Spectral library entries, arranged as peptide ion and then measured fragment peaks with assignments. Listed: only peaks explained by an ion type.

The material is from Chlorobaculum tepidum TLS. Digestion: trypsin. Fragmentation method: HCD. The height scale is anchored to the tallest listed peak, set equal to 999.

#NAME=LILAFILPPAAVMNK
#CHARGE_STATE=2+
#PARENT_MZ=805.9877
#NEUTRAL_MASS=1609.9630
"ProductMz","I(rel)","assignment"
"199.180","266","a2"
"219.113","46","int(AF)"
"227.175","359","b2"
"240.134","49","int(PAA)"
"261.158","70","y2"
"266.150","85","int(PPA)"
"298.212","82","int(ILA)"
"332.197","302","int(LAF)"
"337.187","131","int(PPAA)"
"340.259","162","b3"
"392.197","60","y3"
"411.297","105","b4"
"436.255","101","int(PPAAV)"
"445.280","195","int(ILAF)"
"491.264","59","y4"
"530.370","54","a5"
"558.365","120","b5"
"567.298","71","int(PPAAVM)"
"730.392","144","y7"
"810.417","89","y8-NH3"
"827.444","999","y8"
"940.529","181","y9"
"1053.614","63","y10"
"1200.672","74","y11"
END
Match confidence: 0.99